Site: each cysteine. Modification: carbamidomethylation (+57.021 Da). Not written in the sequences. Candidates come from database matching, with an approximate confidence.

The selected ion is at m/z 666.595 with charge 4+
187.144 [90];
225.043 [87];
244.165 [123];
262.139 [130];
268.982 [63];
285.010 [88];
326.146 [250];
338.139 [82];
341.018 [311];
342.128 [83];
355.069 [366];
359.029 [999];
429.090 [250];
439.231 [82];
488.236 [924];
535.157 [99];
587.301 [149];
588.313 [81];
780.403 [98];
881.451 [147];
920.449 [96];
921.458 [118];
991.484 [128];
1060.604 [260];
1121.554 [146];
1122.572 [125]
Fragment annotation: 262.139 -> y2, 326.146 -> int PGGN, 342.128 -> int PED, 439.231 -> int PGGNI, 488.236 -> y4, 587.301 -> y5, 780.403 -> b15++, 920.449 -> y7, 991.484 -> y8, 1121.554 -> b10
Assignment: ISGIKDFSWSPGGNIIAFWVPEDK (90%)
PTMs: none
Intensity explained: 39%
Bond coverage: 7 of 23
Protein: Eukaryotic translation initiation factor 3 subunit B (EIF3B, P55884)
Protein positions: 464-487
Precursor neutral mass: 2662.351 Da
Order not fixed by the main ion series: I1-S10, P11-I15, F18-W19, P21-E22, D23-K24

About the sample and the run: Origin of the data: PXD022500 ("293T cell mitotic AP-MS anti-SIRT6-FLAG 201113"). Organism: Homo sapiens. The sample: strain: HEK293T; material: cells; treatment: paclitaxel (mitotic arrest); time: mitosis; medium: DMEM with 10% fetal bovine serum; extract: anti-FLAG immunoprecipitation, in-gel digest. Enzymatic digestion was performed using trypsin. The mass spectrometer used was Q Exactive HF, with HCD as the fragmentation method.